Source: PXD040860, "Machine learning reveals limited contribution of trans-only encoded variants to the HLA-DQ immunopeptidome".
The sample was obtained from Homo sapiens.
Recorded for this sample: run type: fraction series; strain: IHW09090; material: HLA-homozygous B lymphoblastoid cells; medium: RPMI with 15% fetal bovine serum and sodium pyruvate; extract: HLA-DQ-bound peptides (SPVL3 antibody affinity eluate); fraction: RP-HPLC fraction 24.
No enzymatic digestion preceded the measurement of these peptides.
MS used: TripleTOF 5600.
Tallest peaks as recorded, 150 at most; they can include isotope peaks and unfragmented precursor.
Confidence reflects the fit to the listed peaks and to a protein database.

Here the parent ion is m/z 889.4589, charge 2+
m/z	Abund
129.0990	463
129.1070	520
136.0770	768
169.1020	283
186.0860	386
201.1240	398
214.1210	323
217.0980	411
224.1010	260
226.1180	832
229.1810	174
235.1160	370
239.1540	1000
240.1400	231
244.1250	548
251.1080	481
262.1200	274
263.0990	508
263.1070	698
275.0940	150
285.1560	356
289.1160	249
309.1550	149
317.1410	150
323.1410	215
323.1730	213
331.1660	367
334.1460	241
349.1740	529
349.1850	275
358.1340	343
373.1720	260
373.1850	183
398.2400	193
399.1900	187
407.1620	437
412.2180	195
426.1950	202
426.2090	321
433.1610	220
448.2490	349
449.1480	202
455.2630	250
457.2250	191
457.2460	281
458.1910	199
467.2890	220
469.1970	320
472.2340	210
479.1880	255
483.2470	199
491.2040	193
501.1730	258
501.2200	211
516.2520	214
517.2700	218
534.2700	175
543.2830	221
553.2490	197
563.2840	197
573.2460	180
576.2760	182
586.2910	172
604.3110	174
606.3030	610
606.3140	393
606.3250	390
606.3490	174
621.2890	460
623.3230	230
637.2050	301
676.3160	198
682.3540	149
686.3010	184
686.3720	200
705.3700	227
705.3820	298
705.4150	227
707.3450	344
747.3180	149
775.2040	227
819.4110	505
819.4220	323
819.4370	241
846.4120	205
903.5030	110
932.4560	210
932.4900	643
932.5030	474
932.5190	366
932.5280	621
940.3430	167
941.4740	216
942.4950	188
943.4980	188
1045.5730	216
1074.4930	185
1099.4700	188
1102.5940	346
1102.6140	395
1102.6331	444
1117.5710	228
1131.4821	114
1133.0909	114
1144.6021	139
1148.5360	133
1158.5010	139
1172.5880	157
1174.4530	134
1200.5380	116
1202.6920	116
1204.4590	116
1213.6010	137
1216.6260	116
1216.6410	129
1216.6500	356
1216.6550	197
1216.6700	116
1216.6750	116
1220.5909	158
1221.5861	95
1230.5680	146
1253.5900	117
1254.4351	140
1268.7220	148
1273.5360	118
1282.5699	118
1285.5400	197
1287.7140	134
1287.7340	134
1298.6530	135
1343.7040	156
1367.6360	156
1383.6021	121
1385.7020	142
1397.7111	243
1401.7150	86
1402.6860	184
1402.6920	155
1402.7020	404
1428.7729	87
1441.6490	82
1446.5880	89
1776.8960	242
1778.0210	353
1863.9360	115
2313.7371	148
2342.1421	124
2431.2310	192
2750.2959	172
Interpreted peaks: 263.10 b2, 331.17 y3-18, 349.17 y3, 448.25 y4, 491.20 b4, 606.31 y6, 705.38 y7, 819.42 y8, 846.41 b8, 932.50 y9, 941.47 b9-18, 1045.57 y10, 1102.61 y11, 1144.60 a11, 1172.59 b11, 1216.66 y12, 1287.71 y13, 1385.70 y14-17, 1402.70 y14
Putative IDs:
* FDIDANGILNVSAVDKS [0.99]
Elemental formula: C77H124N20O28
Monoisotopic mass: 1776.8894 Da
Precursor mass error: +7.8 ppm
Intensity explained: 15%
Protein's organism: Homo sapiens
Precursor neutral mass: 1776.903 Da
Residues whose order the peaks leave open: F1-D2, S12-A13, D15-S17